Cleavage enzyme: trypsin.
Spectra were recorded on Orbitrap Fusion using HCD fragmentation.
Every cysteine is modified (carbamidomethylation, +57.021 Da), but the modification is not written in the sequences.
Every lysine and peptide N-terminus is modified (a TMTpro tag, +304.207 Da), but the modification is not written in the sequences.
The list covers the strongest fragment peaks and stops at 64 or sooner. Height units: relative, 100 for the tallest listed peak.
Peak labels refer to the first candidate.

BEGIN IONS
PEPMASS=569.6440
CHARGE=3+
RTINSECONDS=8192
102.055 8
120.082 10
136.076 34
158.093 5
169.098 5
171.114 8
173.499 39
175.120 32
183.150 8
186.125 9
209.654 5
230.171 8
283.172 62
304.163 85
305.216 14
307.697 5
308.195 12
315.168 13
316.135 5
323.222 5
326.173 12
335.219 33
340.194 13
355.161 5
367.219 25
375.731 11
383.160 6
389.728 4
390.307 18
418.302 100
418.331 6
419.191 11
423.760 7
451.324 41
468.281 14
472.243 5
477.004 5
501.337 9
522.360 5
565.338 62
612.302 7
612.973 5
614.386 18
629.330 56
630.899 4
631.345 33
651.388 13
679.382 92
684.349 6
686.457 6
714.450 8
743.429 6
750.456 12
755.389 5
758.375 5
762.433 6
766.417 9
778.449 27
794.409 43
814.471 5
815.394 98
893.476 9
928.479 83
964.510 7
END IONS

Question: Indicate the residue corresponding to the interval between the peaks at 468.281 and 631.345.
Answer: Subtraction gives 163.064, which matches the residue mass of tyrosine (Y) (163.063).

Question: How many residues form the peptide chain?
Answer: 8 residues in total.

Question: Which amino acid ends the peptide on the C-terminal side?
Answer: It is lysine (K).

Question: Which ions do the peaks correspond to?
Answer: 102.055 imm E; 136.076 imm Y; 305.216 intact tag; 307.697 y2^2; 451.324 y1; 468.281 b1; 614.386 y2; 631.345 b2; 743.429 y3; 766.417 a3; 794.409 b3; 814.471 y4; 893.476 b4; 964.510 b5

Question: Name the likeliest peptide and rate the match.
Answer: YYYVAEYK (prob. 0.90)
Probable second peptide in the scan: IM(ox)NVIGEPIDER, 3+, precursor 569.31. Ions: 175.120 y1; 304.163 y2; 419.191 y3; 565.338 b2; 629.330 y5; 679.382 b3; 758.375 y6; 778.449 b4; 815.394 y7; 928.479 y8